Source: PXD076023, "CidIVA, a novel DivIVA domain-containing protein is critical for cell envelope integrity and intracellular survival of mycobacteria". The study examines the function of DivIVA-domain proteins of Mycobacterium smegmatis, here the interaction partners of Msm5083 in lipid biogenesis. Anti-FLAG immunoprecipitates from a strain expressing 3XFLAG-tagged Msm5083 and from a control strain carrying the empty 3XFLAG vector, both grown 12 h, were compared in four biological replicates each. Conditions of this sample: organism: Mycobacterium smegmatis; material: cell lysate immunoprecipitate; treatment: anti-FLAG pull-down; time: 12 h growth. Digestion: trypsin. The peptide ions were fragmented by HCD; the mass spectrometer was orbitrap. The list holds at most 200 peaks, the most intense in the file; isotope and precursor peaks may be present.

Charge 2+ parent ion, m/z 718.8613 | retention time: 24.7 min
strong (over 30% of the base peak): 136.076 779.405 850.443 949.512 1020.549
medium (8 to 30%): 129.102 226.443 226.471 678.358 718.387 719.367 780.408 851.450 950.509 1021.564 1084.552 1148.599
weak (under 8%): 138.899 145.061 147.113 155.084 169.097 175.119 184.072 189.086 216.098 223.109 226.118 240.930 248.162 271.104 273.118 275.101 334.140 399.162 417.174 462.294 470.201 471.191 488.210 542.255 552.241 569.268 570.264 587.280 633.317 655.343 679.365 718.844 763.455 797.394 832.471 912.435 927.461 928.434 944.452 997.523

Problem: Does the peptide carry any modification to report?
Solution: No modification to report.

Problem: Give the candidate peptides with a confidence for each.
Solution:
1) GSGSQAVATTMATVR: confident, 99%

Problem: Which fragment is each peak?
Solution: b2 (145.061) | y1 (175.119) | b3-H2O (184.072) | internal-SQ (216.098) | b4-H2O (271.104) | internal-GSQ (273.118) | internal-TTM (334.140) | b5-H2O (399.162) | b5 (417.174) | b6-H2O (470.201) | b6 (488.210) | b7-H2O (569.268) | b7 (587.280) | y6 (678.358) | y6 iso1 (679.365) | y7 (779.405) | y7 iso1 (780.408) | y8 (850.443) | y8 iso1 (851.450) | y9 (949.512) | y9 iso1 (950.509) | y10 (1020.549) | y11 (1148.599)

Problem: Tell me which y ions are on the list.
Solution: y1, y6, y7, y8, y9, y10 and y11.

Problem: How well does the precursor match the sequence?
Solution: That is an error of -0.6 ppm, since the calculated m/z is 718.8617.